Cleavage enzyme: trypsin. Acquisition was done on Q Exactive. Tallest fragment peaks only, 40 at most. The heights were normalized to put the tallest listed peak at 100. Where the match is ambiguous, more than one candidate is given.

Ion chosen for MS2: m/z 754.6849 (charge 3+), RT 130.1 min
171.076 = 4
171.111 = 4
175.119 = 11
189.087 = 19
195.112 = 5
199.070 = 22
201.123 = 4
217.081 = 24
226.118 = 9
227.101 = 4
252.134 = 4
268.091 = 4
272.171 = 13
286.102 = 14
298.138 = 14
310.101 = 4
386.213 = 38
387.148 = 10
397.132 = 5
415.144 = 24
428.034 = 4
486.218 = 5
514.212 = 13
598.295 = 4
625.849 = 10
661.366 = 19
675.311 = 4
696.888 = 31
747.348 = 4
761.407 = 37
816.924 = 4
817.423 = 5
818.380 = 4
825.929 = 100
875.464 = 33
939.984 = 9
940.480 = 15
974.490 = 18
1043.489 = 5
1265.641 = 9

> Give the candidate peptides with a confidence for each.
SES(+79.97)EVEEAAAIIAQRPDNPR (near certain)

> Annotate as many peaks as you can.
825.929: y15++
386.213: y3
761.407: y14++
875.464: y16++
696.888: y13++
415.144: b4-H3PO4
217.081: b2
199.070: b2-H2O
661.366: y12++
189.087: a2
974.490: y18-H3PO4++
940.480: y17++ M+1
286.102: b3-H3PO4
272.171: y2
514.212: b5-H3PO4
175.119: y1
625.849: y11++
939.984: y17++
817.423: y15-NH3++
816.924: y15-H2O++
598.295: y5